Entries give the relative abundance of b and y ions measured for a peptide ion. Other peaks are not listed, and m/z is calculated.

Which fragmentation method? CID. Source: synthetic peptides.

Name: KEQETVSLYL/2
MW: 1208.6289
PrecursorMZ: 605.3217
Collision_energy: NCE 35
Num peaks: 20
258.145 1 b2
295.165 44 y2
358.185 1 b6(2+)
386.203 2 b3
401.701 1 b7(2+)
408.249 3 y3
458.243 14 b8(2+)
495.281 27 y4
515.246 7 b4
539.774 100 b9(2+)
594.350 4 y5
616.294 5 b5
695.397 4 y6
715.362 53 b6
802.394 10 b7
824.440 1 y7
915.478 91 b8
952.499 1 y8
1078.542 18 b9
1081.541 1 y9

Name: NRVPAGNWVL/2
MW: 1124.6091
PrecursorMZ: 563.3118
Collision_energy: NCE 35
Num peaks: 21
231.170 3 y2
271.151 5 b2
298.169 1 b6(2+)
355.191 1 b7(2+)
370.220 12 b3
417.250 2 y3
448.230 23 b8(2+)
467.272 1 b4
497.764 100 b9(2+)
506.290 1 y9(2+)
531.293 1 y4
538.310 3 b5
588.314 1 y5
595.331 1 b6
659.351 1 y6
709.374 4 b7
756.404 12 y7
855.472 6 y8
895.453 13 b8
994.522 2 b9
1011.573 1 y9

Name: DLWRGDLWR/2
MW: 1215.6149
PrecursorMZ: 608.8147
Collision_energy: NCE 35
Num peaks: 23
175.119 3 y1
229.118 1 b2
286.153 1 b4(2+)
295.158 1 y4(2+)
323.669 1 y5(2+)
361.198 3 y2
372.177 1 b6(2+)
401.720 1 y6(2+)
415.198 1 b3
474.282 53 y3
494.759 5 y7(2+)
521.759 2 b8(2+)
551.301 100 y8(2+)
571.299 8 b4
589.309 3 y4
628.320 7 b5
646.331 11 y5
743.347 48 b6
802.432 1 y6
856.431 8 b7
988.511 1 y7
1042.510 10 b8
1101.595 1 y8

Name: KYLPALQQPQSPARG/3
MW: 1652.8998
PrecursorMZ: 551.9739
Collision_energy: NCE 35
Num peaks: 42
200.619 1 y4(2+)
203.128 1 b3(2+)
232.140 1 y2
244.135 1 y5(2+)
251.655 1 b4(2+)
287.173 1 b5(2+)
292.166 2 b2
303.178 1 y3
308.164 1 y6(2+)
343.715 5 b6(2+)
356.690 51 y7(2+)
400.230 12 y4
405.250 45 b3
407.745 12 b7(2+)
420.720 10 y8(2+)
471.774 48 b8(2+)
484.749 14 y9(2+)
487.262 20 y5
502.302 2 b4
520.300 4 b9(2+)
541.291 4 y10(2+)
573.340 14 b5
576.810 3 y11(2+)
584.330 12 b10(2+)
615.321 5 y6
625.336 100 y12(2+)
627.846 12 b11(2+)
676.372 1 b12(2+)
681.878 3 y13(2+)
686.424 20 b6
711.891 1 b13(2+)
712.374 70 y7
763.410 4 y14(2+)
814.482 13 b7
840.432 9 y8
942.541 27 b8
968.491 1 y9
1039.594 1 b9
1081.575 1 y10
1152.612 1 y11
1167.652 1 b10
1254.684 1 b11

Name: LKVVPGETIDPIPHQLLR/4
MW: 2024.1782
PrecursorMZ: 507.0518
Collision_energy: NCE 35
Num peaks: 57
171.131 1 b3(2+)
175.119 1 y1
201.147 1 y3(2+)
242.186 5 b2
255.157 1 y6(3+)
265.176 1 y4(2+)
269.192 1 b5(2+)
288.203 2 y2
292.852 1 y7(3+)
297.702 1 b6(2+)
325.203 6 y8(3+)
333.706 1 y5(2+)
341.255 2 b3
362.224 6 b7(2+)
382.232 11 y6(2+)
401.240 12 y10(3+)
401.287 12 y3
412.747 9 b8(2+)
434.922 18 y11(3+)
438.774 1 y7(2+)
440.323 26 b4
469.289 25 b9(2+)
477.937 1 y12(3+)
487.301 100 y8(2+)
496.944 1 y13(3+)
526.803 8 b10(2+)
529.295 34 y14(3+)
529.346 34 y4
537.376 2 b5
542.307 1 b15(3+)
544.814 58 y9(2+)
562.318 1 y15(3+)
575.329 1 b11(2+)
594.397 2 b6
595.340 10 y16(3+)
601.356 22 y10(2+)
617.696 1 b17(3+)
631.871 2 b12(2+)
638.039 2 y17(3+)
651.880 20 y11(2+)
666.405 1 y5
680.398 1 b13(2+)
716.401 1 y12(2+)
723.440 7 b7
744.912 1 y13(2+)
748.927 1 b14(2+)
763.457 8 y6
793.438 1 y14(2+)
824.488 6 b8
869.499 1 b16(2+)
876.541 1 y7
892.507 1 y16(2+)
937.572 1 b9
956.554 1 y17(2+)
973.594 1 y8
1052.599 1 b10
1088.621 1 y9